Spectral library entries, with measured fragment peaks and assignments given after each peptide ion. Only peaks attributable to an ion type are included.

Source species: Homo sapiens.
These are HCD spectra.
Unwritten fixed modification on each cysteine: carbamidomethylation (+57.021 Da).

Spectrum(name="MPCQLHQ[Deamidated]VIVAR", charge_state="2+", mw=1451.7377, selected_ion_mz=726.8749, productMz=np.array([101.072, 104.054, 110.072, 133.044, 175.120, 201.107, 201.124, 229.101, 229.120, 246.157, 258.092, 289.098, 345.225, 386.150, 389.133, 412.245, 458.310, 499.236, 517.191, 557.379, 602.280, 604.318, 612.831, 630.275, 661.357, 686.421, 717.875, 718.373, 767.341, 823.480, 936.571, 995.439, 1064.624, 1224.663]), int=np.array([5, 22, 37, 20, 45, 17, 13, 7, 4, 15, 8, 9, 12, 19, 16, 5, 10, 4, 15, 19, 5, 9, 43, 9, 100, 33, 23, 26, 11, 68, 30, 5, 25, 26]), assignment=["imm Q", "imm M", "imm H", "imm C(cam)", "y1", "a2", "internal Q[Deamidated]V-28", "b2", "internal Q[Deamidated]V", "y2", "internal PC", "internal CQ", "y3", "internal PCQ", "b3", "y7^2", "y4", "internal PCQL", "b4", "y5", "a5", "y10-17^2", "y10^2", "b5", "y11^2", "y6", "parent-18^2", "parent-18^2 M+1", "b6", "y7", "y8", "b8", "y9", "y10"])
Posterior probability: 99%

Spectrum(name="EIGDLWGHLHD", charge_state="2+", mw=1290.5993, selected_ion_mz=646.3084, productMz=np.array([110.072, 159.092, 173.057, 195.089, 215.140, 223.157, 225.125, 243.136, 251.152, 253.093, 271.105, 282.147, 286.141, 308.173, 381.168, 384.190, 397.174, 445.234, 494.254, 510.258, 521.247, 560.259, 578.271, 696.336, 753.362, 764.352, 877.439, 1049.486]), int=np.array([32, 16, 4, 11, 100, 9, 36, 10, 25, 13, 56, 9, 8, 21, 22, 22, 61, 13, 21, 4, 13, 4, 56, 9, 6, 47, 21, 31]), assignment=["imm H", "imm W", "internal GD", "internal GH", "a2", "internal HL-28", "b2-18", "b2", "internal HL", "y2-18", "y2", "b3-18", "internal IGD", "internal GHL", "internal WGH", "y3", "b4-18", "internal GHLH", "internal LWGH", "b5-18", "y4", "y5-18", "y5", "b6-18", "b7-18", "y6", "y7", "y9"])
Posterior probability: 99%

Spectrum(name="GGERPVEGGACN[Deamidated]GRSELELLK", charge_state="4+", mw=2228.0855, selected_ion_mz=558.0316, productMz=np.array([102.056, 115.051, 129.103, 130.087, 133.043, 147.113, 169.134, 187.145, 197.129, 249.128, 260.198, 298.663, 363.186, 373.285, 400.195, 440.560, 522.808, 580.320, 596.318, 660.336, 695.857, 705.688, 724.368, 725.360, 752.878, 808.388, 817.398, 839.409, 892.433]), int=np.array([48, 23, 62, 49, 16, 87, 18, 31, 15, 30, 31, 15, 18, 12, 24, 19, 46, 53, 57, 85, 26, 22, 32, 40, 100, 20, 35, 18, 12]), assignment=["imm E", "b2", "y1-18", "y1-17", "imm C(cam)", "y1", "internal PV-28", "y3^2", "internal PV", "b5^2", "y2", "b6^2", "b7^2", "y3", "b4", "y11^3", "y9^2", "y10^2", "b6", "y11^2", "y12^2", "y19^3", "y13^2", "b7", "y14^2", "y15-18^2", "y15^2", "b9", "b10-18"])
Posterior probability: 99%